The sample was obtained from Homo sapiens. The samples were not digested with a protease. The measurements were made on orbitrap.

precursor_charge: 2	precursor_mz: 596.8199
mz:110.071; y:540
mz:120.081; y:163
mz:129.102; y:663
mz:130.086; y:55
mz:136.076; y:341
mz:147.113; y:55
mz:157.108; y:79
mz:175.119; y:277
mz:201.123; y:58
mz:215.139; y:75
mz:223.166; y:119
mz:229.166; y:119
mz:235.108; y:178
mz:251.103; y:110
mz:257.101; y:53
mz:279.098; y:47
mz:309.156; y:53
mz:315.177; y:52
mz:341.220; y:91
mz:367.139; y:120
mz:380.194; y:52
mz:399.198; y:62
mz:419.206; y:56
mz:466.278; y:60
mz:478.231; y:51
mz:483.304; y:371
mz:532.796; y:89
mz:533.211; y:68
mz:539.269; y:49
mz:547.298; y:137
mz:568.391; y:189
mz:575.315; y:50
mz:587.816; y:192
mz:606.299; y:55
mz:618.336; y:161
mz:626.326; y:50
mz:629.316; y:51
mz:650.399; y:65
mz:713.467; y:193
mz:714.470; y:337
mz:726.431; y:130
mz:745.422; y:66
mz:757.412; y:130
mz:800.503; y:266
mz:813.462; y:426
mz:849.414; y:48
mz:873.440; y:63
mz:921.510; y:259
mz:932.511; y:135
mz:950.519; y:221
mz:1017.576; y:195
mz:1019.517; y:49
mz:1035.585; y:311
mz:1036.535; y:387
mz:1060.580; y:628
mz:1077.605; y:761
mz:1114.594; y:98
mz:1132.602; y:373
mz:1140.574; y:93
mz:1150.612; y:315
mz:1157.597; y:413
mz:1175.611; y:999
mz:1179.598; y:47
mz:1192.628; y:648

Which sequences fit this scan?
  DFRRAPFAGR (99%)

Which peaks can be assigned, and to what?
m/z 120.081: imm. F
m/z 157.108: y1-H2O+
m/z 175.119: y1+
m/z 235.108: a2+
m/z 419.206: b3+
m/z 547.298: y5+
m/z 587.816: p-H2O++
m/z 618.336: y6+
m/z 629.316: b5-NH3+
m/z 757.412: y7-NH3+
m/z 873.440: b7-NH3+
m/z 1060.580: y9-NH3+
m/z 1077.605: y9+
m/z 1192.628: p+

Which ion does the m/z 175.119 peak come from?
That's y1+ at m/z 175.119, in other words the last residue (R), charge 1+.

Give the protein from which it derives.
Exosome complex component MTR3 (EXOSC6, Q5RKV6), residues 99 to 108.

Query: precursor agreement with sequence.
The expected m/z is 596.8203, making the error -0.7 ppm.

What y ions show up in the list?
y1, y5, y6 and y9.